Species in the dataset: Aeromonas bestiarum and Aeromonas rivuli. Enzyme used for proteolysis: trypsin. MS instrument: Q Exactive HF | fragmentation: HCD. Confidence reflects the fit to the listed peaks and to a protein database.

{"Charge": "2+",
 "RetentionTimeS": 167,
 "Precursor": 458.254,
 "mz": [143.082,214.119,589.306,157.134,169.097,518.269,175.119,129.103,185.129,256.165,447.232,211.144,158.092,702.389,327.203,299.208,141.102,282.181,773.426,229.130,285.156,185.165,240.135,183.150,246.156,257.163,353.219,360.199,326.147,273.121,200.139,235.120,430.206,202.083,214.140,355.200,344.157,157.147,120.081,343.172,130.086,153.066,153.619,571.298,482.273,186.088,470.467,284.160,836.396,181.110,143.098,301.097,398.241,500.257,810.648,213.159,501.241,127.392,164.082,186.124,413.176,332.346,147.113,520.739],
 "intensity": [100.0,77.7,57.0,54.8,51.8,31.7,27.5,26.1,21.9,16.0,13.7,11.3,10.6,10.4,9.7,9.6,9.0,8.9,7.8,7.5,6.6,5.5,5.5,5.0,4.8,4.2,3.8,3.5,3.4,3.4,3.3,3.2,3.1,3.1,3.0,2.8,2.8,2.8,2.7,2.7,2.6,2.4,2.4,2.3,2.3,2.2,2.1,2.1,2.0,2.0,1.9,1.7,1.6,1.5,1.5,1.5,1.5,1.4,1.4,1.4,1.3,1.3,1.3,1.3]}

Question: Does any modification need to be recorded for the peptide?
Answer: No, there is none to report.

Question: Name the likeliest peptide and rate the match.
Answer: AAALAASNAR [very strong]

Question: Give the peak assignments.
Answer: [(143.082, "b2"), (214.119, "b3"), (589.306, "y6"), (157.134, "internal AL-CO"), (518.269, "y5"), (175.119, "y1"), (185.129, "internal AL"), (256.165, "internal AAL"), (447.232, "y4"), (158.092, "y1-NH3"), (702.389, "y7"), (327.203, "b4"), (299.208, "a4"), (773.426, "y8"), (229.130, "y2-NH3"), (246.156, "y2"), (360.199, "y3"), (273.121, "internal ASN"), (430.206, "y4-NH3"), (202.083, "internal SN"), (344.157, "internal AASN"), (343.172, "y3-NH3"), (571.298, "y6-H2O"), (186.088, "internal NA"), (398.241, "b5"), (500.257, "y5-H2O"), (501.241, "y5-NH3"), (186.124, "a3")]

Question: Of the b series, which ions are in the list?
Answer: b2, b3, b4 and b5.

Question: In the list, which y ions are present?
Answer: y1, y2, y3, y4, y5, y6, y7 and y8.

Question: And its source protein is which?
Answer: Aldehyde-alcohol dehydrogenase (KAM382_10820, A0ABD0B4N6, Aeromonas caviae), residues 37 to 46; number of other genes with the same peptide: 3.

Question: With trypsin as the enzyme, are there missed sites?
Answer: Zero missed sites.